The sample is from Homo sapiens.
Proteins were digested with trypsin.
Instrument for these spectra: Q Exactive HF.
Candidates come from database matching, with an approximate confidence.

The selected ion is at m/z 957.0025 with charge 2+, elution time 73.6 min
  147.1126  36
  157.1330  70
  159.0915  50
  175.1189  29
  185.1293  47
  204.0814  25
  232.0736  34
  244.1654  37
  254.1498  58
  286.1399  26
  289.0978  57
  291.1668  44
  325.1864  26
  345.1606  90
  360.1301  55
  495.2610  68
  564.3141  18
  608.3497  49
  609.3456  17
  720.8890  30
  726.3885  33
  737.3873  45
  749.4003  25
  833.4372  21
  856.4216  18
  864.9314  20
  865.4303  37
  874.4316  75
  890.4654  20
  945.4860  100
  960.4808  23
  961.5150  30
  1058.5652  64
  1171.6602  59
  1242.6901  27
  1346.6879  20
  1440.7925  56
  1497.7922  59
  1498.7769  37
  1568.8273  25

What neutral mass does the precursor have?
The neutral mass is 1911.990 Da, from (m/z − 1.00728) × 2.

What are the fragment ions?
{"147.1126": "y1", "291.1668": "y3", "495.2610": "y5", "608.3497": "y6", "737.3873": "y7", "874.4316": "y8", "945.4860": "y9", "1058.5652": "y10", "1171.6602": "y11", "1242.6901": "y12", "1440.7925": "y14", "720.8890": "y14++", "1497.7922": "y15", "749.4003": "y15++", "1568.8273": "y16", "864.9314": "y17++", "185.1293": "b2", "345.1606": "b3", "856.4216": "y8-H2O", "157.1330": "a2", "204.0814": "internal C(+57.02)A-CO", "232.0736": "internal C(+57.02)A", "289.0978": "internal C(+57.02)AG", "865.4303": "y17++ 13C"}

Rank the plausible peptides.
1) AIC(+57.02)AGPTALLAHEIGFGSK (secure)